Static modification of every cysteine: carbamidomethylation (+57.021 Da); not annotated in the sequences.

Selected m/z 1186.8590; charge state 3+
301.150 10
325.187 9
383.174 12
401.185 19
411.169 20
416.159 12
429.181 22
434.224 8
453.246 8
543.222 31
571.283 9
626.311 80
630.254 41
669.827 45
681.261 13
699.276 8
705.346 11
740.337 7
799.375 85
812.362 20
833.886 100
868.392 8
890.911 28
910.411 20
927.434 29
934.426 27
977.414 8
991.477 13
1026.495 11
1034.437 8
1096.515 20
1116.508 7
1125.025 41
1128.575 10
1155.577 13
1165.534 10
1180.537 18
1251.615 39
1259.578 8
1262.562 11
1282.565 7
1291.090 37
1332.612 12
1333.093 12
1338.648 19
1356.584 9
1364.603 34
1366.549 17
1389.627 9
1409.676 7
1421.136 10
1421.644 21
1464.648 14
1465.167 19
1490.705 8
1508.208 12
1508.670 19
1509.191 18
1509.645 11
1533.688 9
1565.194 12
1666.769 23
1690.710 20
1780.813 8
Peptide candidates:
1. QMSVNSSIMGM[Oxidation]QGPNLSNPCASPQVQPMHSEAK (0.65)
2. QMSVNSSIM[Oxidation]GMQGPNLSNPCASPQVQPMHSEAK (0.25)
Too few site-determining ions to place the modification firmly.
Source protein: Cyclic AMP-responsive element-binding protein 5 (CREB5, Q02930); Residues: 201-233
Assignments, assuming the first: 301.150 (int SVN), 325.187 (int PNL), 416.159 (int PCAS), 429.181 (b4-NH3), 434.224 (y4), 453.246 (int PQVQ), 543.222 (b5-NH3), 571.283 (y5), 626.311 (y11++), 630.254 (b6-NH3), 669.827 (y12++), 705.346 (y13++), 799.375 (y7), 833.886 (y15++), 890.911 (y16++), 910.411 (y8-NH3), 927.434 (y8), 934.426 (y17++), 1026.495 (y9), 1096.515 (y20++), 1116.508 (y21-NH3++), 1125.025 (y21++), 1165.534 (precursor-CH4SO+++), 1180.537 (y22-NH3++), 1251.615 (y11), 1262.562 (y23++), 1282.565 (y24-NH3++), 1291.090 (y24++), 1338.648 (y12), 1409.676 (y13), 1666.769 (y15), 1780.813 (y16)

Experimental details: The sample material stems from Homo sapiens. The sample: strain: U2OS; treatment: hydroxyurea; time: 24 h; extract: His10-SUMO-2 conjugate purification (denaturing). Proteolysis was carried out with trypsin. Fragmentation = HCD.